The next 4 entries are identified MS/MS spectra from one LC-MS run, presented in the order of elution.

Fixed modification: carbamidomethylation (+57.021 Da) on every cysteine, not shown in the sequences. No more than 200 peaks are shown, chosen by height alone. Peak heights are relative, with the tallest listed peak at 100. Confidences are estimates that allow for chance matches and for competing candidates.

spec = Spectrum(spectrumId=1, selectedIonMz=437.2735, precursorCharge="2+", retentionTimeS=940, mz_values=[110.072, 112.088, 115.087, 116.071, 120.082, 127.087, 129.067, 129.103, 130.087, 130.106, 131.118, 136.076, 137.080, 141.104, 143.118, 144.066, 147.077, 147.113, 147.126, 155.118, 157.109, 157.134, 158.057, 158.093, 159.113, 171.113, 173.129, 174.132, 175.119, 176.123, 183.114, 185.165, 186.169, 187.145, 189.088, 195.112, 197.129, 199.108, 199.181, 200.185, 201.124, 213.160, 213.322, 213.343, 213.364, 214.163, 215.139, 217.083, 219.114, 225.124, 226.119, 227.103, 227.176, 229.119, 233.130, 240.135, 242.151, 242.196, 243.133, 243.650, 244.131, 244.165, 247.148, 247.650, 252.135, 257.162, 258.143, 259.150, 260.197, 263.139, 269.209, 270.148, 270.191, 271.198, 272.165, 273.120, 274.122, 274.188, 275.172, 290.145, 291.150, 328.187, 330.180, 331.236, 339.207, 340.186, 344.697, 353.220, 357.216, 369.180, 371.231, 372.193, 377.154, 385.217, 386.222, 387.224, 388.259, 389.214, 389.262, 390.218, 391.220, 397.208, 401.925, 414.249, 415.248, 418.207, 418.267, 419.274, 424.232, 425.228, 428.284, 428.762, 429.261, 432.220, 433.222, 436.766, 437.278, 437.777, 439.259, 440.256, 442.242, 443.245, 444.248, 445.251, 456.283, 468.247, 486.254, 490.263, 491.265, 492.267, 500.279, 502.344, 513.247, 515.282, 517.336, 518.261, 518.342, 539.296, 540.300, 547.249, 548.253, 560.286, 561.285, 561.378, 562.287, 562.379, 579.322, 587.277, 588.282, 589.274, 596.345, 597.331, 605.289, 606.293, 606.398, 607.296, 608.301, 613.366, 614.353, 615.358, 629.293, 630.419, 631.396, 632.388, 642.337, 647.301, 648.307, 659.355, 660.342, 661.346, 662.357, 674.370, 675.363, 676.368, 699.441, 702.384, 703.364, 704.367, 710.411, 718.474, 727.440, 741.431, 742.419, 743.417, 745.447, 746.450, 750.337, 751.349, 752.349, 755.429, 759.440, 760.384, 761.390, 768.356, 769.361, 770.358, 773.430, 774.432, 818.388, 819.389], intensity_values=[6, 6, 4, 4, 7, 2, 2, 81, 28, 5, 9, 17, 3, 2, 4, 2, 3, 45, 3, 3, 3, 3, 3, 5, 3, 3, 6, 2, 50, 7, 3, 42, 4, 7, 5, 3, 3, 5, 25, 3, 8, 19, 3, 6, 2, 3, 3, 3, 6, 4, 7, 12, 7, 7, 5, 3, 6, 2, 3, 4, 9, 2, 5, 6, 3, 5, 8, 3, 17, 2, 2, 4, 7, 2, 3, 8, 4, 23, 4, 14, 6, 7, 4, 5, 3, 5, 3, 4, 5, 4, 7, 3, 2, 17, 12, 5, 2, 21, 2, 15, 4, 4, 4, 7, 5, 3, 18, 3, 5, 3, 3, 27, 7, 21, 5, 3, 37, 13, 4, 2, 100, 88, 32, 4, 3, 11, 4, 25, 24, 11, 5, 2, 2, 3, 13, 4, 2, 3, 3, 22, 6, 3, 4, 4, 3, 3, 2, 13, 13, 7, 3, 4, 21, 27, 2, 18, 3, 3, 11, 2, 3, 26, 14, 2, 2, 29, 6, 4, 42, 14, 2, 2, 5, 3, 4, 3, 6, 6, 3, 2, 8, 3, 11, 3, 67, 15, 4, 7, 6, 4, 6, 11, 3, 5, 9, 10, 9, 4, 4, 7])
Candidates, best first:
* KDLVSALK, probability 0.98
Calculated monoisotopic mass: 872.5331 Da; Matched intensity: 28%; Bonds covered: 7 of 7; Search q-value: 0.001; Species: Danio rerio; Neutral mass: 872.532 Da; Residues whose order the peaks leave open: none
Assignments:
129.10 → y1-H2O
745.45 → y7
147.11 → y1
437.28 → precursor^2
130.09 → y1-NH3
428.76 → precursor-NH3^2
630.42 → y6
418.27 → y4
260.20 → y2
746.45 → y7+i
437.78 → precursor^2+i
517.34 → y5
227.10 → b2-NH3
614.35 → b6
244.13 → b2
727.44 → b7
201.12 → y4-NH3^2
258.14 → internal VSA
429.26 → precursor-NH3^2+i
328.19 → internal DLV
226.12 → b2-H2O
371.23 → internal LVSA
331.24 → y3
357.22 → b3
340.19 → b3-NH3
130.11 → y1-H2O+i
597.33 → b6-NH3
699.44 → a7
439.26 → b4-NH3
596.35 → b6-H2O
419.27 → y4+i
240.14 → internal VSA-H2O
259.15 → internal VSA+i
339.21 → b3-H2O
272.17 → b5^2
456.28 → b4
710.41 → b7-NH3
615.36 → b6+i
518.34 → y5+i

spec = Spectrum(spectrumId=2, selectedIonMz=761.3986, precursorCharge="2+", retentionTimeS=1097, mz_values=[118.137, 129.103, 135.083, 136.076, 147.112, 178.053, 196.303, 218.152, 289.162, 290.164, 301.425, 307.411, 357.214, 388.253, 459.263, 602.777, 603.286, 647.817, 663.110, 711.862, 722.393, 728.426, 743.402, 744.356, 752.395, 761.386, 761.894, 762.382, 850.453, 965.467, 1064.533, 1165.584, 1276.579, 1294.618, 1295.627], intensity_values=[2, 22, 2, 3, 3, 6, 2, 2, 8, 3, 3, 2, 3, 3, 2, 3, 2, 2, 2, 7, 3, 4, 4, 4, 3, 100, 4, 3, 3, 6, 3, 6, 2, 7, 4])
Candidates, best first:
* VKETVDQINNYAK, probability 0.99
Calculated monoisotopic mass: 1520.7835 Da; Matched intensity: 32%; Bonds covered: 9 of 12; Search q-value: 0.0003; Species: Danio rerio; Neutral mass: 1520.783 Da; Residues whose order the peaks leave open: I8-Y11
Assignments:
129.10 → y1-H2O
711.86 → y12^2
1294.62 → y11
965.47 → y8
1165.58 → y10
1295.63 → y11+i
147.11 → y1
136.08 → immonium Y
722.39 → y6
357.21 → b3
850.45 → y7
1064.53 → y9
752.40 → precursor-H2O^2
647.82 → y11^2
218.15 → y2

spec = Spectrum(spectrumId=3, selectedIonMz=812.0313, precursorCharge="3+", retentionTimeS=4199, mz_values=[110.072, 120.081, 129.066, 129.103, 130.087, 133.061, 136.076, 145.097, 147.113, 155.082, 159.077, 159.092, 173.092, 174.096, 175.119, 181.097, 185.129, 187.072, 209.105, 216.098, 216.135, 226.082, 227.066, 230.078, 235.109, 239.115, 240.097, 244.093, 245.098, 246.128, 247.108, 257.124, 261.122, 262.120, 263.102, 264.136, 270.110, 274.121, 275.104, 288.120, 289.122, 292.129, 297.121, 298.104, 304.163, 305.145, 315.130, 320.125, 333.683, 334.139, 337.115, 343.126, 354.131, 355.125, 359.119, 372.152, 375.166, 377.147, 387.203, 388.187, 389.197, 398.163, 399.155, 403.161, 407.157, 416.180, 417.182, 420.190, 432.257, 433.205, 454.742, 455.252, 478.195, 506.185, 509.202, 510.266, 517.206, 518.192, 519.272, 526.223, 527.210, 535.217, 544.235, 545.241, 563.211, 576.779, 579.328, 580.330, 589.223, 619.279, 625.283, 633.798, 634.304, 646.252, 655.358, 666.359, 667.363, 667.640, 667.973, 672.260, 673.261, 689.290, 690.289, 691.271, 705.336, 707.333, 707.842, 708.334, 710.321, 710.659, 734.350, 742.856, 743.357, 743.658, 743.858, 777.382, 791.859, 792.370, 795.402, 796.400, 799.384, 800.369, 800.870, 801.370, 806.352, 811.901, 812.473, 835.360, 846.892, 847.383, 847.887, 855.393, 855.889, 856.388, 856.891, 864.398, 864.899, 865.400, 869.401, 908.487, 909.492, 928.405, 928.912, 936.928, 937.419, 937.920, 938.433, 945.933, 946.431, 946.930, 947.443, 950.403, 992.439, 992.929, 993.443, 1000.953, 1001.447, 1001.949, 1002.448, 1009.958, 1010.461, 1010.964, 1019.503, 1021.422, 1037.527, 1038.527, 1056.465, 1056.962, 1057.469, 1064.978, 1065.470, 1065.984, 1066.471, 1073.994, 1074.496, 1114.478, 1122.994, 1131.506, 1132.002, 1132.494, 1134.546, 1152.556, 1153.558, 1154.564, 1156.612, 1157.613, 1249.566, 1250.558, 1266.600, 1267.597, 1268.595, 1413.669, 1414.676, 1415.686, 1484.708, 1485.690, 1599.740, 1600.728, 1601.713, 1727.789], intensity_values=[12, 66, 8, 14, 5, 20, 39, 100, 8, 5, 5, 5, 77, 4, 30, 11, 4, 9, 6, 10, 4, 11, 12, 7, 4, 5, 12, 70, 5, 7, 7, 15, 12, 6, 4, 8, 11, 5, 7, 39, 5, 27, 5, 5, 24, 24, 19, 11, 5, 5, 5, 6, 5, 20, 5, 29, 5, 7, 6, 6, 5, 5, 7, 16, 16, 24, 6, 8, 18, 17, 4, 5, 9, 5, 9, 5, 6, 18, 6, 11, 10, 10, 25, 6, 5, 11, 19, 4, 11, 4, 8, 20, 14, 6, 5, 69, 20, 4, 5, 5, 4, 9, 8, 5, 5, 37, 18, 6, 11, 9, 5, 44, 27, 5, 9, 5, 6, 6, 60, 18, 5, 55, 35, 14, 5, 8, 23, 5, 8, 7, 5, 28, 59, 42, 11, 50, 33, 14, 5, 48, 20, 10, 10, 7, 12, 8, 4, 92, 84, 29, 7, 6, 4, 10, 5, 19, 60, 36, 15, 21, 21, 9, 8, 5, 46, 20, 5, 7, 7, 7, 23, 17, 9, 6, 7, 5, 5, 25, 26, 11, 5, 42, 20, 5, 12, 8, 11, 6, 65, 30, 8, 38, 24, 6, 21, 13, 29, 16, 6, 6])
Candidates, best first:
* TADQQYQDAFNDELESFKER, probability 0.99
Calculated monoisotopic mass: 2433.0721 Da; Matched intensity: 78%; Bonds covered: 18 of 19; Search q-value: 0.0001; Species: Danio rerio; Neutral mass: 2433.072 Da; Residues whose order the peaks leave open: T1-A2
Assignments:
145.10 → a2
945.93 → y15^2
946.43 → y15^2+i
173.09 → b2
244.09 → internal DQ
666.36 → y5
120.08 → immonium F
1266.60 → y10
795.40 → y6
1001.45 → y16-NH3^2
855.89 → y14-NH3^2
800.37 → y13^2
864.40 → y14^2
908.49 → y7
1037.53 → y8
742.86 → y12^2
856.39 → y14-NH3^2+i
1152.56 → y9
288.12 → b3
136.08 → immonium Y
1413.67 → y11
707.33 → y11^2
1001.95 → y16-NH3^2+i
800.87 → y13^2+i
864.90 → y14^2+i
1267.60 → y10+i
175.12 → y1
946.93 → y15^2+2i
1599.74 → y13
372.15 → internal DQQ
855.39 → y14-H2O^2
743.36 → y12^2+i
292.13 → internal QY
1132.00 → y18^2+i
544.24 → b5
1131.51 → y18^2
304.16 → y2
1414.68 → y11+i
416.18 → b4
1065.47 → y17-NH3^2
1484.71 → y12
1010.46 → y16^2+i
1009.96 → y16^2
1153.56 → y9+i
909.49 → y7+i
1038.53 → y8+i
633.80 → y10^2
667.36 → y5+i
1000.95 → y16-H2O^2
579.33 → y4
315.13 → internal ADQ
432.26 → y3
796.40 → y6+i
407.16 → internal YQD
257.12 → internal QQ
1002.45 → y16-NH3^2+2i
865.40 → y14^2+2i
634.30 → y10^2+i
801.37 → y13^2+2i
937.42 → y15-NH3^2
576.78 → y9^2
270.11 → b3-H2O
856.89 → y14-NH3^2+2i
1249.57 → y10-NH3
1132.49 → y18^2+2i
526.22 → b5-H2O
216.10 → internal DQ-CO
527.21 → b5-NH3
535.22 → internal DQQY
689.29 → b6-H2O
743.86 → y12^2+2i
187.07 → internal AD
1010.96 → y16^2+2i
478.20 → internal YQDA
625.28 → y10-NH3^2
690.29 → b6-H2O+i
420.19 → internal QQY
264.14 → internal QY-CO
937.92 → y15-NH3^2+i
1268.60 → y10+2i
1064.98 → y17-H2O^2
1074.50 → y17^2+i
399.16 → b4-NH3
230.08 → internal ND
377.15 → internal FND
936.93 → y15-H2O^2
1250.56 → y10-NH3+i
791.86 → y13-NH3^2
1073.99 → y17^2
417.18 → b4+i
262.12 → internal FN
545.24 → b5+i
1415.69 → y11+2i
519.27 → y8^2
1727.79 → y14
388.19 → a4
159.08 → internal AD-CO
1122.99 → y18-NH3^2
510.27 → y8-H2O^2
359.12 → internal NDE
245.10 → internal DQ+i
289.12 → b3+i
1021.42 → b9
734.35 → y12-NH3^2
389.20 → y6-H2O^2
334.14 → internal DAF
1154.56 → y9+2i
806.35 → precursor-NH3^3
333.68 → y5^2
835.36 → b7
398.16 → b4-H2O
1134.55 → y9-H2O
155.08 → b2-H2O
174.10 → b2+i
235.11 → internal SF
580.33 → y4+i
454.74 → y7^2

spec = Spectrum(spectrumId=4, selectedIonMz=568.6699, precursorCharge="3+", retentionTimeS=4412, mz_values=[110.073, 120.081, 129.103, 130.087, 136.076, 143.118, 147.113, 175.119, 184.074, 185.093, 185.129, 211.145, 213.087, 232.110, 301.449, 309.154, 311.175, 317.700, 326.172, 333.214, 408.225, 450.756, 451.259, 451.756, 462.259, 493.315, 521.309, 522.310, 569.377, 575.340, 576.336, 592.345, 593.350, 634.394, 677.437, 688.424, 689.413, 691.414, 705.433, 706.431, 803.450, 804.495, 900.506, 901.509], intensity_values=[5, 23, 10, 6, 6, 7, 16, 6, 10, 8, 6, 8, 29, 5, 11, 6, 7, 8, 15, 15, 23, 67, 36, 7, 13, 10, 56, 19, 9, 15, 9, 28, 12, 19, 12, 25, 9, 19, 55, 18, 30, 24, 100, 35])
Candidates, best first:
* LPPNVLAVPDLLESVK, probability 0.99
Calculated monoisotopic mass: 1702.9869 Da; Matched intensity: 82%; Bonds covered: 11 of 15; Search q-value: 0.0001; Species: Danio rerio; Neutral mass: 1702.988 Da; Residues whose order the peaks leave open: L1-P2, P3-V5, S14-V15
Assignments:
900.51 → y8
450.76 → y8^2
521.31 → b5
705.43 → b7
451.26 → y8^2+i
901.51 → y8+i
803.45 → y7
213.09 → internal PD
592.35 → y11^2
688.42 → y6
804.50 → b8
408.23 → internal PPNV
522.31 → b5+i
634.39 → b6
706.43 → b7+i
147.11 → y1
326.17 → internal PDL
575.34 → y5
333.21 → y3
462.26 → y4
677.44 → a7
493.32 → a5
129.10 → y1-H2O
185.09 → internal PD-CO
211.15 → b2
130.09 → y1-NH3
309.15 → internal PPN
185.13 → internal LA

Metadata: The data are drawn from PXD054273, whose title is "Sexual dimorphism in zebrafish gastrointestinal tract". The sample analysed here came from Danio rerio. Experimental condition: material: gastrointestinal tract. Protease used: trypsin. These are HCD spectra acquired on Q Exactive HF.